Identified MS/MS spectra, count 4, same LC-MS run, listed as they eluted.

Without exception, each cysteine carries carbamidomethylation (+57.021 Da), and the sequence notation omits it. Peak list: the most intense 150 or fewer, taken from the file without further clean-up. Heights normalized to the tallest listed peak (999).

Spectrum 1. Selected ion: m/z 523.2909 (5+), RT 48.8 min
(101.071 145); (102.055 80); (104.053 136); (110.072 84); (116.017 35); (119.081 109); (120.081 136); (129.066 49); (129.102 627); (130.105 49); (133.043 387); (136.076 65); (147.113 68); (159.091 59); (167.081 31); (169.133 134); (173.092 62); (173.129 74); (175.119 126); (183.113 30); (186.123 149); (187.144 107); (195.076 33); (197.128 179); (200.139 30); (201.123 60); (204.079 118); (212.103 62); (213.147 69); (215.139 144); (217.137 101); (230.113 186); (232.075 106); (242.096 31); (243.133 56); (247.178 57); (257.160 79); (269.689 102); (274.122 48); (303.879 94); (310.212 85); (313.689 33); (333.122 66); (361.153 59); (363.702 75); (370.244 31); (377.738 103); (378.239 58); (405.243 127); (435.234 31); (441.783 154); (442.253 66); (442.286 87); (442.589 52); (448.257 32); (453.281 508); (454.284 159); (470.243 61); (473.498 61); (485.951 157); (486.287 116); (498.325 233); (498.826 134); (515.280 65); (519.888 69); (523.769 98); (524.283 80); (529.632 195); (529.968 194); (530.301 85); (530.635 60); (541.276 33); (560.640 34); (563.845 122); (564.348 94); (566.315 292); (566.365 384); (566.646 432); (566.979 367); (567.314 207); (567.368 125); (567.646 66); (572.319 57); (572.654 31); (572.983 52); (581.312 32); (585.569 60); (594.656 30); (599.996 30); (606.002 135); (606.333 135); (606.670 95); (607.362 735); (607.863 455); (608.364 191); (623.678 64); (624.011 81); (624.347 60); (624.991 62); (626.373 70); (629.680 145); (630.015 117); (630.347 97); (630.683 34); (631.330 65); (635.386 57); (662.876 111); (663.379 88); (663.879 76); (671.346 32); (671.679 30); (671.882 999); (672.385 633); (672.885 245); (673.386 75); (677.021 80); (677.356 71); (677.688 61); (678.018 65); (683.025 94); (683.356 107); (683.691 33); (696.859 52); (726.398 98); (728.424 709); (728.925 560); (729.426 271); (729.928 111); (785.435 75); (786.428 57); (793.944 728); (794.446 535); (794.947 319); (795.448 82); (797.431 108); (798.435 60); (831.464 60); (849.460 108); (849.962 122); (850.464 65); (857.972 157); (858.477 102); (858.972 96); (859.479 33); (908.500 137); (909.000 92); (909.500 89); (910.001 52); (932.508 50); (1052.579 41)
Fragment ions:
| m/z | ion |
|---|---|
| 175.119 | y1 +R |
| 626.373 | y5 |
| 313.689 | y5++ |
| 377.738 | y6++ +K |
| 441.783 | y7++ +K |
| 498.325 | y8++ +I |
| 563.845 | y9++ +M |
| 607.362 | y10++ +S |
| 405.243 | y10+++ |
| 671.882 | y11++ +E |
| 448.257 | y11+++ |
| 728.424 | y12++ +L |
| 485.951 | y12+++ |
| 793.944 | y13++ +M |
| 529.632 | y13+++ |
| 857.972 | y14++ +Q |
| 572.319 | y14+++ |
| 908.500 | y15++ +T |
| 606.002 | y15+++ |
| 629.680 | y16+++ +A |
| 683.025 | y17+++ +C |
| 129.066 | b2 +AG |
| 257.160 | b3 +K |
| 453.281 | b5 +PV |
| 566.365 | b6 +I |
| 726.398 | b7 +C |
| 363.702 | b7++ |
| 797.431 | b8 +A |
| 662.876 | y11-H2O++ |
| 785.435 | y13-NH3++ |
| 849.460 | y14-NH3++ |
| 120.081 | b3-H2O++ |
| 101.071 | a2 |
| 519.888 | precursor-NH3^5 |
| 169.133 | int(PV-CO) |
| 173.092 | int(AT) |
| 186.123 | int(GK) |
| 197.128 | int(PV) |
| 204.079 | int(CA-CO) |
| 212.103 | int(TQ-H2O) |
| 215.139 | int(LE-CO) |
| 230.113 | int(TQ) |
| 232.075 | int(CA) |
| 243.133 | int(LE) |
| 274.122 | int(IC) |
| 310.212 | int(PVI) |
| 333.122 | int(CAT) |
| 361.153 | int(TQM) |
| 470.243 | int(PVIC) |
| 541.276 | int(PVICA) |
| 102.055 | immonium E |
| 104.053 | immonium M |
| 133.043 | immonium C(cam) |
| 378.239 | y6++ M+1 |
| 442.286 | y7++ M+1 |
| 454.284 | b5 M+1 |
| 486.287 | y12+++ M+1 |
| 498.826 | y8++ M+1 |
| 529.968 | y13+++ M+1 |
| 530.301 | y13+++ M+2 |
| 530.635 | y13+++ M+3 |
| 564.348 | y9++ M+1 |
| 572.654 | y14+++ M+1 |
| 572.983 | y14+++ M+2 |
| 606.333 | y15+++ M+1 |
| 606.670 | y15+++ M+2 |
| 607.863 | y10++ M+1 |
| 608.364 | y10++ M+2 |
| 630.015 | y16+++ M+1 |
| 630.347 | y16+++ M+2 |
| 630.683 | y16+++ M+3 |
| 663.379 | y11-H2O++ M+1 |
| 663.879 | y11-H2O++ M+2 |
| 672.385 | y11++ M+1 |
| 672.885 | y11++ M+2 |
| 673.386 | y11++ M+3 |
| 683.356 | y17+++ M+1 |
| 683.691 | y17+++ M+2 |
| 728.925 | y12++ M+1 |
| 729.426 | y12++ M+2 |
| 729.928 | y12++ M+3 |
| 794.446 | y13++ M+1 |
| 794.947 | y13++ M+2 |
| 795.448 | y13++ M+3 |
| 798.435 | b8 M+1 |
| 849.962 | y14-NH3++ M+1 |
| 850.464 | y14-NH3++ M+2 |
| 858.477 | y14++ M+1 |
| 858.972 | y14++ M+2 |
| 859.479 | y14++ M+3 |
| 909.000 | y15++ M+1 |
| 909.500 | y15++ M+2 |
| 910.001 | y15++ M+3 |
Leading candidate: AGKPVICATQMLESMIKKPRPTR
Assignment confidence: confident
Other possibilities: -

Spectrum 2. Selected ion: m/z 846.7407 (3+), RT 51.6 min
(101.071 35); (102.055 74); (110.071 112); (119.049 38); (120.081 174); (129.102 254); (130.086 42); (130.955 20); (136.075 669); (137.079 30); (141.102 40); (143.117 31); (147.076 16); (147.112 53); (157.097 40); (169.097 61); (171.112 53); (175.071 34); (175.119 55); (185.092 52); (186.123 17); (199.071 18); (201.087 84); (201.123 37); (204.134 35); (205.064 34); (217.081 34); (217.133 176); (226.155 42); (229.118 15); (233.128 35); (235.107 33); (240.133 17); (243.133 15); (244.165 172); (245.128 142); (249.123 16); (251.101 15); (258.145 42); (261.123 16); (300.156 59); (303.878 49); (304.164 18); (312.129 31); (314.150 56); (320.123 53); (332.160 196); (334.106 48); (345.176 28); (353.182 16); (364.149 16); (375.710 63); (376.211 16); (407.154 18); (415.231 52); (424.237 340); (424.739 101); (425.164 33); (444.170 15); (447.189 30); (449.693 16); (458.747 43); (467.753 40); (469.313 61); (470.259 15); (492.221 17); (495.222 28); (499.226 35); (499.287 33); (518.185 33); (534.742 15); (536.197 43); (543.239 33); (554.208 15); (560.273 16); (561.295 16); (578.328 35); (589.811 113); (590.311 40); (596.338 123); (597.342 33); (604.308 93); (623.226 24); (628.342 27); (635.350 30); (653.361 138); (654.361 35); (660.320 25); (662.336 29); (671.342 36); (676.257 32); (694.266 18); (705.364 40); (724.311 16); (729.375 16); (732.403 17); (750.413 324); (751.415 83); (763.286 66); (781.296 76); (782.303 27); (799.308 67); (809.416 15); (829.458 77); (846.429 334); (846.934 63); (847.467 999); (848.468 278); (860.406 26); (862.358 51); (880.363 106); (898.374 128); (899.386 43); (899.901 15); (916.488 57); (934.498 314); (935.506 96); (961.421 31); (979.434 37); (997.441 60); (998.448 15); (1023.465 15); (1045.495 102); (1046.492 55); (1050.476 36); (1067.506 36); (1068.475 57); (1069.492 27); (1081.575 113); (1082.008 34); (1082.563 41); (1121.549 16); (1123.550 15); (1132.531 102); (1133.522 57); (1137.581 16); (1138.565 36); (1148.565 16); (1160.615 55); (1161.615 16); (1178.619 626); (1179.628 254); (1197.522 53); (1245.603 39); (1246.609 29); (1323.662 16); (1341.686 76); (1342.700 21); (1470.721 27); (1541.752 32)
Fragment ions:
| m/z | ion |
|---|---|
| 147.112 | y1 +K |
| 244.165 | y2 +P |
| 499.287 | y5 +PGT |
| 596.338 | y6 +P |
| 653.361 | y7 +G |
| 750.413 | y8 +P |
| 375.710 | y8++ |
| 424.237 | y9++ +P |
| 934.498 | y10 +S |
| 467.753 | y10++ |
| 1081.575 | y11 +F |
| 1178.619 | y12 +P |
| 589.811 | y12++ |
| 1341.686 | y13 +Y |
| 671.342 | y13++ |
| 1470.721 | y14 +E |
| 1541.752 | y15 +A |
| 175.071 | b2 +SS |
| 425.164 | b4 +YS |
| 554.208 | b5 +E |
| 799.308 | b8 +SSA |
| 898.374 | b9 +V |
| 997.441 | b10 +V |
| 1068.475 | b11 +A |
| 1197.522 | b12 +E |
| 129.102 | y1-H2O |
| 130.086 | y1-NH3 |
| 226.155 | y2-H2O |
| 578.328 | y6-H2O |
| 635.350 | y7-H2O |
| 732.403 | y8-H2O |
| 829.458 | y9-H2O |
| 415.231 | y9-H2O++ |
| 916.488 | y10-H2O |
| 458.747 | y10-H2O++ |
| 1160.615 | y12-H2O |
| 1323.662 | y13-H2O |
| 662.336 | y13-H2O++ |
| 320.123 | b3-H2O |
| 407.154 | b4-H2O |
| 536.197 | b5-H2O |
| 623.226 | b6-H2O |
| 781.296 | b8-H2O |
| 880.363 | b9-H2O |
| 979.434 | b10-H2O |
| 1050.476 | b11-H2O |
| 147.076 | a2 |
| 143.117 | int(AV-CO) |
| 157.097 | int(SP-CO) |
| 171.112 | int(AV) |
| 185.092 | int(SP) |
| 199.071 | int(SE-H2O) |
| 201.087 | int(AE) |
| 217.081 | int(SE) |
| 217.133 | int(PF-CO) |
| 233.128 | int(YP-CO) |
| 235.107 | int(FS) |
| 240.133 | int(SAV-H2O) |
| 245.128 | int(PF) |
| 251.101 | int(SY) |
| 258.145 | int(SAV) |
| 261.123 | int(YP) |
| 300.156 | int(VAE) |
| 314.150 | int(PFS-H2O) |
| 332.160 | int(PFS) |
| 345.176 | int(SSAV) |
| 353.182 | int(PPGT) |
| 364.149 | int(AEY) |
| 495.222 | int(YPFS) |
| 102.055 | immonium E |
| 120.081 | immonium F |
| 136.075 | immonium Y |
| 137.079 | immonium Y M+1 |
| 376.211 | y8++ M+1 |
| 424.739 | y9++ M+1 |
| 590.311 | y12++ M+1 |
| 597.342 | y6 M+1 |
| 654.361 | y7 M+1 |
| 751.415 | y8 M+1 |
| 782.303 | b8-H2O M+1 |
| 935.506 | y10 M+1 |
| 998.448 | b10 M+1 |
| 1161.615 | y12-H2O M+1 |
| 1179.628 | y12 M+1 |
| 1342.700 | y13 M+1 |
Leading candidate: SSYSESSAVVAEYPFSPPGPPGTPK
Assignment confidence: confident
Other possibilities: -

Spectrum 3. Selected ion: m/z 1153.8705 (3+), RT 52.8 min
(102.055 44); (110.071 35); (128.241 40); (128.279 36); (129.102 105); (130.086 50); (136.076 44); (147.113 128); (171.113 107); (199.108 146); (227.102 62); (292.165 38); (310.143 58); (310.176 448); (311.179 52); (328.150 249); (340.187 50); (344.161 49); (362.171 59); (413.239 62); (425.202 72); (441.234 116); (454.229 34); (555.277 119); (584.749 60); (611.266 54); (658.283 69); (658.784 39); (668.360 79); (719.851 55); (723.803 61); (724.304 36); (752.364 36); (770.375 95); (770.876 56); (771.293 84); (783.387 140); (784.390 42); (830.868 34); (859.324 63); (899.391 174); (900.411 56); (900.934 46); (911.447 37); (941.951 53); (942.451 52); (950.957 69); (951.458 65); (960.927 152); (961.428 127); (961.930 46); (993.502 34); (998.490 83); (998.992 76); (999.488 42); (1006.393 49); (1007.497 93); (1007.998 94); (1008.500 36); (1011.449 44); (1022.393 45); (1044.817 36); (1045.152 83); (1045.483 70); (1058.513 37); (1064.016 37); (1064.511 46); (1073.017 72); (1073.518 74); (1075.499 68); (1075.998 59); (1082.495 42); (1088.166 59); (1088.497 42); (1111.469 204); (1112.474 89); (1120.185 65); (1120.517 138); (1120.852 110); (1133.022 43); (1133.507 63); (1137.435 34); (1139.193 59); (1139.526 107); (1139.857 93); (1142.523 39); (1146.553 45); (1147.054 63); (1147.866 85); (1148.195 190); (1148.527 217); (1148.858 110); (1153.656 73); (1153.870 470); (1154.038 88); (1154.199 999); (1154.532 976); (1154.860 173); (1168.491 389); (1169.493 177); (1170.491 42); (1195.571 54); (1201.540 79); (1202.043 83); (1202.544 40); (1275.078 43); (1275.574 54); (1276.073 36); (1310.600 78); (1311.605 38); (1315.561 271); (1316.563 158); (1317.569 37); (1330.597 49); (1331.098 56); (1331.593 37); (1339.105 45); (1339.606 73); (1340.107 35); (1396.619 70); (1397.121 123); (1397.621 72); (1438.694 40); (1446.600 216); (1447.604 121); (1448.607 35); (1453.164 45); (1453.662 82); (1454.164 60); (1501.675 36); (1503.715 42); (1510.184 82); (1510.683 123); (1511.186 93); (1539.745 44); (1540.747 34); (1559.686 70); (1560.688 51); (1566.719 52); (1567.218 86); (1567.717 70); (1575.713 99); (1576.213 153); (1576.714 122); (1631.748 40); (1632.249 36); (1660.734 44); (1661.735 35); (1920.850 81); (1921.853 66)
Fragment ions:
| m/z | ion |
|---|---|
| 147.113 | y1 +K |
| 310.176 | y2 +Y |
| 425.202 | y3 +D |
| 611.266 | y5 +GE |
| 771.293 | y6 +C |
| 899.391 | y7 +K |
| 1111.469 | y9 +PD |
| 1168.491 | y10 +G |
| 584.749 | y10++ |
| 1315.561 | y11 +F |
| 658.283 | y11++ |
| 1446.600 | y12 +M |
| 723.803 | y12++ |
| 1559.686 | y13 +I |
| 1660.734 | y14 +T |
| 830.868 | y14++ |
| 1920.850 | y16 +PY |
| 960.927 | y16++ |
| 1011.449 | y17++ +T |
| 1075.499 | y18++ +K |
| 1133.022 | y19++ +D |
| 1201.540 | y20++ +H |
| 1275.078 | y21++ +F |
| 1339.105 | y22++ +Q |
| 1396.619 | y23++ +D |
| 1453.164 | y24++ +L |
| 1510.184 | y25++ +N |
| 1566.719 | y26++ +L |
| 1044.817 | y26+++ |
| 1120.185 | y28+++ +PE |
| 199.108 | b2 +TP |
| 328.150 | b3 +E |
| 441.234 | b4 +L |
| 555.277 | b5 +N |
| 668.360 | b6 +L |
| 783.387 | b7 +D |
| 911.447 | b8 +Q |
| 1058.513 | b9 +F |
| 1195.571 | b10 +H |
| 1310.600 | b11 +D |
| 1438.694 | b12 +K |
| 719.851 | b12++ |
| 1539.745 | b13 +T |
| 770.375 | b13++ |
| 950.957 | b16++ +PYT |
| 1007.497 | b17++ +I |
| 1073.017 | b18++ +M |
| 1146.553 | b19++ +F |
| 1575.713 | b27++ |
| 129.102 | y1-H2O |
| 130.086 | y1-NH3 |
| 292.165 | y2-H2O |
| 1330.597 | y22-NH3++ |
| 1501.675 | y25-NH3++ |
| 310.143 | b3-H2O |
| 941.951 | b16-H2O++ |
| 998.490 | b17-H2O++ |
| 1064.016 | b18-H2O++ |
| 171.113 | a2 |
| 413.239 | a4 |
| 1147.866 | precursor-H2O+++ |
| 1153.870 | precursor+++ |
| 227.102 | int(PE) |
| 340.187 | int(PEL) |
| 344.161 | int(TPY-H2O) |
| 362.171 | int(TPY) |
| 454.229 | int(PELN) |
| 102.055 | immonium E |
| 110.071 | immonium H |
| 136.076 | immonium Y |
| 311.179 | y2 M+1 |
| 658.784 | y11++ M+1 |
| 724.304 | y12++ M+1 |
| 770.876 | b13++ M+1 |
| 784.390 | b7 M+1 |
| 942.451 | b16-H2O++ M+1 |
| 951.458 | b16++ M+1 |
| 961.428 | y16++ M+1 |
| 961.930 | y16++ M+2 |
| 998.992 | b17-H2O++ M+1 |
| 999.488 | b17-H2O++ M+2 |
| 1007.998 | b17++ M+1 |
| 1008.500 | b17++ M+2 |
| 1045.152 | y26+++ M+1 |
| 1045.483 | y26+++ M+2 |
| 1064.511 | b18-H2O++ M+1 |
| 1073.518 | b18++ M+1 |
| 1075.998 | y18++ M+1 |
| 1112.474 | y9 M+1 |
| 1120.517 | y28+++ M+1 |
| 1120.852 | y28+++ M+2 |
| 1147.054 | b19++ M+1 |
| 1148.195 | precursor-H2O+++ M+1 |
| 1148.527 | precursor-H2O+++ M+2 |
| 1148.858 | precursor-H2O+++ M+3 |
| 1154.199 | precursor+++ M+1 |
| 1154.532 | precursor+++ M+2 |
| 1154.860 | precursor+++ M+3 |
| 1169.493 | y10 M+1 |
| 1170.491 | y10 M+2 |
| 1202.043 | y20++ M+1 |
| 1202.544 | y20++ M+2 |
| 1275.574 | y21++ M+1 |
| 1276.073 | y21++ M+2 |
| 1311.605 | b11 M+1 |
| 1316.563 | y11 M+1 |
| 1317.569 | y11 M+2 |
| 1331.098 | y22-NH3++ M+1 |
| 1331.593 | y22-NH3++ M+2 |
| 1339.606 | y22++ M+1 |
| 1340.107 | y22++ M+2 |
| 1397.121 | y23++ M+1 |
| 1397.621 | y23++ M+2 |
| 1447.604 | y12 M+1 |
| 1448.607 | y12 M+2 |
| 1453.662 | y24++ M+1 |
| 1454.164 | y24++ M+2 |
| 1510.683 | y25++ M+1 |
| 1511.186 | y25++ M+2 |
| 1540.747 | b13 M+1 |
| 1560.688 | y13 M+1 |
| 1567.218 | y26++ M+1 |
| 1567.717 | y26++ M+2 |
| 1576.213 | b27++ M+1 |
| 1576.714 | b27++ M+2 |
| 1661.735 | y14 M+1 |
| 1921.853 | y16 M+1 |
Leading candidate: TPELNLDQFHDKTPYTIMFGPDKCGEDYK
Assignment confidence: confident
Other possibilities: -

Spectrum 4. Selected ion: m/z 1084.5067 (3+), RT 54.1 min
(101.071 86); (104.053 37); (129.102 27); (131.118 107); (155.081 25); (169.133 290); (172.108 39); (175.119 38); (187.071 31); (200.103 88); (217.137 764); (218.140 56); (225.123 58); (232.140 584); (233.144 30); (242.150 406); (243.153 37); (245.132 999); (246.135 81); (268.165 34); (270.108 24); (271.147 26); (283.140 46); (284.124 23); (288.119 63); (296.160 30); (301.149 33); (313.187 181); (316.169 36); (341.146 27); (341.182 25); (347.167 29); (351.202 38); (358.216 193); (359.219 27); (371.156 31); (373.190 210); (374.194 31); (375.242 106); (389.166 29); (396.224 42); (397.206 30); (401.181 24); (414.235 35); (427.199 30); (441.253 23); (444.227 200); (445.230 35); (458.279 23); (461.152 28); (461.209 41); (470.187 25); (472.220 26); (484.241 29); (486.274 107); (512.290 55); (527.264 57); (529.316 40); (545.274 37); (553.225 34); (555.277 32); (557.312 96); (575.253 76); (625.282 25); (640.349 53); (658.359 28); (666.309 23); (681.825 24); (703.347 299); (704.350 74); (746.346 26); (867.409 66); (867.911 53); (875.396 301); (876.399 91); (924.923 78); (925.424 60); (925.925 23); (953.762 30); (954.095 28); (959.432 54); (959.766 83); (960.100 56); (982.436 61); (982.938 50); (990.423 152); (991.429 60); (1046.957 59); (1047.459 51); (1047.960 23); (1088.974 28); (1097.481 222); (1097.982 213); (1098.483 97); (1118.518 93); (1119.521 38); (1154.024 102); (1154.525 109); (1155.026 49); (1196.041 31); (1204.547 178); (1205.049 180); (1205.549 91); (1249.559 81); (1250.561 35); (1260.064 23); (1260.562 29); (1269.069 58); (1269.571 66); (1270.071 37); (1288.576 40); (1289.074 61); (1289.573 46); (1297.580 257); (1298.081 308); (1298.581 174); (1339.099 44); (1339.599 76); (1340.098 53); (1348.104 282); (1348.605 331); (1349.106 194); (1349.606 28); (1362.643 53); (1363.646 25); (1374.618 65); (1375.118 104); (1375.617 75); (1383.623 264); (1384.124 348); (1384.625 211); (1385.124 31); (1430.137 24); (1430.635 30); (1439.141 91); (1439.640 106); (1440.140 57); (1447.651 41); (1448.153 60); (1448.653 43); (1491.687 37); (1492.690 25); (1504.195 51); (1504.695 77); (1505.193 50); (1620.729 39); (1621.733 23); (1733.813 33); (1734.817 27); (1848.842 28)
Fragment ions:
| m/z | ion |
|---|---|
| 175.119 | y1 +R |
| 232.140 | y2 +G |
| 347.167 | y3 +D |
| 461.209 | y4 +N |
| 575.253 | y5 +N |
| 703.347 | y6 +K |
| 875.396 | y8 +GD |
| 990.423 | y9 +D |
| 1118.518 | y10 +K |
| 1249.559 | y11 +M |
| 625.282 | y11++ |
| 1362.643 | y12 +L |
| 681.825 | y12++ |
| 1491.687 | y13 +E |
| 746.346 | y13++ |
| 1620.729 | y14 +E |
| 1733.813 | y15 +I |
| 867.409 | y15++ |
| 1848.842 | y16 +D |
| 924.923 | y16++ |
| 982.436 | y17++ +D |
| 1046.957 | y18++ +E |
| 1097.481 | y19++ +T |
| 1154.024 | y20++ +I |
| 1204.547 | y21++ +T |
| 1269.069 | y22++ +E |
| 1297.580 | y23++ +G |
| 1348.104 | y24++ +T |
| 1383.623 | y25++ +A |
| 1447.651 | y26++ +Q |
| 1504.195 | y27++ +L |
| 245.132 | b2 +IM |
| 358.216 | b3 +L |
| 486.274 | b4 +Q |
| 557.312 | b5 +A |
| 658.359 | b6 +T |
| 401.181 | y7-NH3++ |
| 1260.064 | y22-H2O++ |
| 1288.576 | y23-H2O++ |
| 1339.099 | y24-H2O++ |
| 1374.618 | y25-H2O++ |
| 1439.141 | y26-NH3++ |
| 640.349 | b6-H2O |
| 217.137 | a2 |
| 458.279 | a4 |
| 529.316 | a5 |
| 172.108 | int(QA-CO) |
| 187.071 | int(GE) |
| 200.103 | int(QA) |
| 242.150 | int(LQ) |
| 270.108 | int(TGE-H2O) |
| 283.140 | int(QAT-H2O) |
| 288.119 | int(TGE) |
| 301.149 | int(QAT) |
| 313.187 | int(LQA) |
| 373.190 | int(MLQ) |
| 389.166 | int(TGET) |
| 414.235 | int(LQAT) |
| 444.227 | int(MLQA) |
| 445.230 | int(ETIT) |
| 461.152 | int(TEDD) |
| 101.071 | immonium Q |
| 104.053 | immonium M |
| 218.140 | a2 M+1 |
| 233.144 | y2 M+1 |
| 243.153 | int(LQ) M+1 |
| 246.135 | b2 M+1 |
| 359.219 | b3 M+1 |
| 374.194 | int(MLQ) M+1 |
| 704.350 | y6 M+1 |
| 867.911 | y15++ M+1 |
| 876.399 | y8 M+1 |
| 925.424 | y16++ M+1 |
| 925.925 | y16++ M+2 |
| 982.938 | y17++ M+1 |
| 991.429 | y9 M+1 |
| 1047.459 | y18++ M+1 |
| 1047.960 | y18++ M+2 |
| 1097.982 | y19++ M+1 |
| 1098.483 | y19++ M+2 |
| 1119.521 | y10 M+1 |
| 1154.525 | y20++ M+1 |
| 1155.026 | y20++ M+2 |
| 1205.049 | y21++ M+1 |
| 1205.549 | y21++ M+2 |
| 1250.561 | y11 M+1 |
| 1260.562 | y22-H2O++ M+1 |
| 1269.571 | y22++ M+1 |
| 1270.071 | y22++ M+2 |
| 1289.074 | y23-H2O++ M+1 |
| 1289.573 | y23-H2O++ M+2 |
| 1298.081 | y23++ M+1 |
| 1298.581 | y23++ M+2 |
| 1339.599 | y24-H2O++ M+1 |
| 1340.098 | y24-H2O++ M+2 |
| 1348.605 | y24++ M+1 |
| 1349.106 | y24++ M+2 |
| 1349.606 | y24++ M+3 |
| 1363.646 | y12 M+1 |
| 1375.118 | y25-H2O++ M+1 |
| 1375.617 | y25-H2O++ M+2 |
| 1384.124 | y25++ M+1 |
| 1384.625 | y25++ M+2 |
| 1385.124 | y25++ M+3 |
| 1439.640 | y26-NH3++ M+1 |
| 1440.140 | y26-NH3++ M+2 |
| 1448.153 | y26++ M+1 |
| 1448.653 | y26++ M+2 |
| 1492.690 | y13 M+1 |
| 1504.695 | y27++ M+1 |
| 1505.193 | y27++ M+2 |
| 1621.733 | y14 M+1 |
| 1734.817 | y15 M+1 |
Leading candidate: IMLQATGETITEDDIEELMKDGDKNNDGR
Assignment confidence: confident
Other possibilities: -

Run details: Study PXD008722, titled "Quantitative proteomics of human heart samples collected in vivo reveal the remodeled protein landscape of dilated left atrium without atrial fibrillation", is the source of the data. Sample species: Homo sapiens. Sample conditions: material: right atrium biopsy; clinical group: mitral valve regurgitation; fraction: 4. Digest: trypsin. Instrument: Q Exactive; fragmentation: HCD.